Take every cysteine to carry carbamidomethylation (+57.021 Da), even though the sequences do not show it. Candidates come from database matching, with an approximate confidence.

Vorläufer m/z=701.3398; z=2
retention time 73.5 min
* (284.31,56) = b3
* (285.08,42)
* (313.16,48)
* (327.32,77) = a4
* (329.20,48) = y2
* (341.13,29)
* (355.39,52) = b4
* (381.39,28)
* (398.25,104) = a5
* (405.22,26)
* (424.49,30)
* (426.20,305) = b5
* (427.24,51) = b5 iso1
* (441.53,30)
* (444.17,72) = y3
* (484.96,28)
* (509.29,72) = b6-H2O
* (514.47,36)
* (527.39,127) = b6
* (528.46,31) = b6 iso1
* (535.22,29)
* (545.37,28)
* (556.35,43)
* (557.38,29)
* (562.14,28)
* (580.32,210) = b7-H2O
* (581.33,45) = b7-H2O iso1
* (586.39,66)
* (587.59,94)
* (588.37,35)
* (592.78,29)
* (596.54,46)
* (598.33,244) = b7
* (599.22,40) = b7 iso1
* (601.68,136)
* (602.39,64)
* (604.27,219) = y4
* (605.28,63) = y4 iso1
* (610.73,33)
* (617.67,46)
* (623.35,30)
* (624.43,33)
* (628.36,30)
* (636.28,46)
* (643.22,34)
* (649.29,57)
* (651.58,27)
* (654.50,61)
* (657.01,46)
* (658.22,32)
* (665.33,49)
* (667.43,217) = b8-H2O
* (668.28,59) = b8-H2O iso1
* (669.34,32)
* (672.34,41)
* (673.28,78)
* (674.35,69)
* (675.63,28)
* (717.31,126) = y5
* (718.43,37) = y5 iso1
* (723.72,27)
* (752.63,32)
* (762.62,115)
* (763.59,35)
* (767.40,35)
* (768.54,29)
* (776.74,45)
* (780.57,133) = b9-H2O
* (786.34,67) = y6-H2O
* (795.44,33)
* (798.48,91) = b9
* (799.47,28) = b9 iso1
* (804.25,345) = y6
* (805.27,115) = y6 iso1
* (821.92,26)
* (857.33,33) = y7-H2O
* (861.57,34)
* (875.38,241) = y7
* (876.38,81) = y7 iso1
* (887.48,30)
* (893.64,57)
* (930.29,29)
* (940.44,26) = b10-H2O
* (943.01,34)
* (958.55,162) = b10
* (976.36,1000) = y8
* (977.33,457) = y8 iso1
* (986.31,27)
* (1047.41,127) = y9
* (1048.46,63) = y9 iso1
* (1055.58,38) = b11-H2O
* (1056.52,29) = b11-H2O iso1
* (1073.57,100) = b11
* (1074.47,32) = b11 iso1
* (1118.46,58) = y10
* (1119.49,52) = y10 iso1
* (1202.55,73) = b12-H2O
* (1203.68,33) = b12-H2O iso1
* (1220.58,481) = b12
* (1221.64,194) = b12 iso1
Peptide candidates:
- GLLAATASLCDFY [almost certain]
Elemental formula: C63H96N14O20S
Explained intensity: 73%
Bond coverage: 10 of 12
Source protein: Gim5A protein (TCDM_00118, V5BTC6)
Protein's organism: Trypanosoma cruzi

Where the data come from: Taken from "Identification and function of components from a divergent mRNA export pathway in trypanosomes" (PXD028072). Sample species: Trypanosoma cruzi Dm28c. Conditions of this sample: strain: Dm28c; genotype: wild type. The proteins had been digested by trypsin. The instrument was LTQ Orbitrap XL ETD. Fragment masses are of low resolution, good to about 0.5 m/z.